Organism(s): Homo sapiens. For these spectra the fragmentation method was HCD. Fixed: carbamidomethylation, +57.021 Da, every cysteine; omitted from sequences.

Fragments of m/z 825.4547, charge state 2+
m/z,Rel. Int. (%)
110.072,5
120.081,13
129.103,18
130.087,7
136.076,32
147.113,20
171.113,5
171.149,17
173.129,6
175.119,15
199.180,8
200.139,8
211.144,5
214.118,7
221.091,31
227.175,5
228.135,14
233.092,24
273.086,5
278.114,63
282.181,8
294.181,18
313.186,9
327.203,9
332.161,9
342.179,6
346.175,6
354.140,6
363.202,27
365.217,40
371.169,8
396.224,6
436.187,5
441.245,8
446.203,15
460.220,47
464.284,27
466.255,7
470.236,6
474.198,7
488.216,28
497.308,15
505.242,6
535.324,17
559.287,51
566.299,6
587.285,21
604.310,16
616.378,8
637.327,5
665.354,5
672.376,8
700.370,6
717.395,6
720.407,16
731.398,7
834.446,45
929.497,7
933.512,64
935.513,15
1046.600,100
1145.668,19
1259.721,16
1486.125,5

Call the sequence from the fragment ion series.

In neutral form, the 2+ precursor at m/z 825.4547 has a mass of 1648.895 Da.

y ions in order from the C-terminus, measured from water plus a proton (19.018):
y1 147.113: +128.095 = K
y2 294.181: +147.068 = F
y3 365.217: +71.036 = A
y4 464.284: +99.067 = V
y5 535.324: +71.040 = A
y7 720.407: +185.083 = possibly A + N, or G + Q (order not shown)
y8 834.446: +114.039 = N
y9 933.512: +99.066 = V
y10 1046.600: +113.088 = L/I
y11 1145.668: +99.068 = V
y12 1259.721: +114.053 = N
Remainder from the last y ion to MH+: 390.18 = a gap (residues unknown)

b series, read from the N-terminus, beginning at a proton (1.007):
b2 221.091: +220.084 = possibly G + Y (order not shown)
b3 278.114: +57.023 = G
b5 505.242: +227.128 = possibly A + R, or L/I + N, or Q + V (order not shown)
b6 604.310: +99.068 = V
b7 717.395: +113.085 = L/I

Joining the ladders at b 278.114 and y 1259.721: 113.07 = L/I

These singly charged ions give only part of the sequence: <gap 220.084>GLNVLVN<gap 185.083>AVAFK. Mass does not tell L from I, so L stands for either.

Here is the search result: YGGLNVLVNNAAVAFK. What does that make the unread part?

220.084 Da is YG, whose residues add up to 220.085.
185.083 Da is NA, whose residues add up to 185.080.
Whole peptide: calculated 1648.894 Da, measured 1648.895.

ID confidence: confident, 99%
Peak annotations: 120.081 (immonium F); 129.103 (y1-H2O+); 130.087 (y1-NH3+); 136.076 (immonium Y); 147.113 (y1+); 171.113 (internal GL); 200.139 (internal LN-CO); 214.118 (internal NV); 221.091 (b2+); 228.135 (internal LN); 278.114 (b3+); 294.181 (y2+); 313.186 (internal AAVA); 327.203 (internal LNV); 342.179 (internal GGLN); 365.217 (y3+); 371.169 (internal NNAA); 441.245 (internal LVNN); 464.284 (y4+); 488.216 (b5-NH3+); 505.242 (b5+); 535.324 (y5+); 587.285 (b6-NH3+); 604.310 (b6+); 700.370 (b7-NH3+); 717.395 (b7+); 720.407 (y7+); 834.446 (y8+); 933.512 (y9+); 1046.600 (y10+); 1145.668 (y11+); 1259.721 (y12+)